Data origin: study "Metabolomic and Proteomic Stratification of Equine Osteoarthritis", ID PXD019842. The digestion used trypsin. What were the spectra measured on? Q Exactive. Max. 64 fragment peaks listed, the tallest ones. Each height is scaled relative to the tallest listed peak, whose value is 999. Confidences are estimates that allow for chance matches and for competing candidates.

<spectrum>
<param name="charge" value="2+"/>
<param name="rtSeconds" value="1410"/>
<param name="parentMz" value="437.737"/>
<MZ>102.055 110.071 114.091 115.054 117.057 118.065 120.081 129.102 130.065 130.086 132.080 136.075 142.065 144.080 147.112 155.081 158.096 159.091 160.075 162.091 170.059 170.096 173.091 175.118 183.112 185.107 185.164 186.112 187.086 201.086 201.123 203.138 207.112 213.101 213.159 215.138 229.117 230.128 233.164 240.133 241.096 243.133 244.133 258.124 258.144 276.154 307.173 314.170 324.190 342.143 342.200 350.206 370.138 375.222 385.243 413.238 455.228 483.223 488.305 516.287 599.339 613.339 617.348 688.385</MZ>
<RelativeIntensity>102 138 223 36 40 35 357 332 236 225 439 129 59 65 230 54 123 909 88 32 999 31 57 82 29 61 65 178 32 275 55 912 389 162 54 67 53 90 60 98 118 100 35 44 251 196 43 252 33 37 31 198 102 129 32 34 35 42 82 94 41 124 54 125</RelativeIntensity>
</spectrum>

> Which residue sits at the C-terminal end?
Lysine (K).

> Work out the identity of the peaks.
147.112 is y1 +K, 276.154 is y2 +E, 375.222 is y3 +V, 488.305 is y4 +L, 617.348 is y5 +E, 688.385 is y6 +A, 258.124 is b2 +WA, 129.102 is y1-H2O, 130.086 is y1-NH3, 258.144 is y2-H2O, 599.339 is y5-H2O, 230.128 is a2, 314.170 is internal AEL, 324.190 is internal ELV-H2O, 342.200 is internal ELV, 413.238 is internal AELV, 102.055 is immonium E, 159.091 is immonium W

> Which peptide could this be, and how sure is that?
WAELVEK
Estimated probability: 0.99

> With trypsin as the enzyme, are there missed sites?
It has none.

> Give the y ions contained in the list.
y1, y2, y3, y4, y5 and y6.

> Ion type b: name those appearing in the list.
b2.

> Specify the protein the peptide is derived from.
Apolipoprotein E (APOE, F6VBP9), residues 280 to 286.